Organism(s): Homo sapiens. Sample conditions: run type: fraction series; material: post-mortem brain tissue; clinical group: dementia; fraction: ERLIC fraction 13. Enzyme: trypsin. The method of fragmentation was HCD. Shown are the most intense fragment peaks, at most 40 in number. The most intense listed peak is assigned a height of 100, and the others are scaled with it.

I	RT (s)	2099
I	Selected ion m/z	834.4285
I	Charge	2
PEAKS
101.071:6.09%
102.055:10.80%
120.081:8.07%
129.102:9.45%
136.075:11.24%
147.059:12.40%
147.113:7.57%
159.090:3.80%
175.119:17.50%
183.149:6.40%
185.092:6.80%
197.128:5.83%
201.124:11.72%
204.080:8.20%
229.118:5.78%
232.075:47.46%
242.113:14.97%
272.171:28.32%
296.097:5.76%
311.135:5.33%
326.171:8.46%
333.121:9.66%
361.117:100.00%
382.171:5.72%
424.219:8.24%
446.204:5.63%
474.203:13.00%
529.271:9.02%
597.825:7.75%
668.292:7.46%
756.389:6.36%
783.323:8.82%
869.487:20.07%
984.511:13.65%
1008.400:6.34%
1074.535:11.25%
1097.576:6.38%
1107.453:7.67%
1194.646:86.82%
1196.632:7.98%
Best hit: (+43.01)-MGELPLDINIQEPR (99%)
Modified residues: carbamylation on the N-terminus | Precursor error: +4.5 ppm | Backbone bonds with an ion: 8 of 13 | Protein match: Sideroflexin-3 (SFXN3, Q9BWM7) | Species: Homo sapiens | Order not shown by the fragments: M1-G2, P5-L6, I8-I10, Q11-E12
Ions assigned: 175.119 [y_1], 272.171 [y_2], 529.271 [y_4], 869.487 [y_7], 984.511 [y_8], 1194.646 [y_10], 597.825 [y_10++], 232.075 [b_2], 361.117 [b_3], 474.203 [b_4], 147.059 [a_1], 204.080 [a_2], 333.121 [a_3], 446.204 [a_4], 201.124 [LD-CO internal], 229.118 [LD internal], 326.171 [PLD internal], 101.071 [imm(Q)], 102.055 [imm(E)]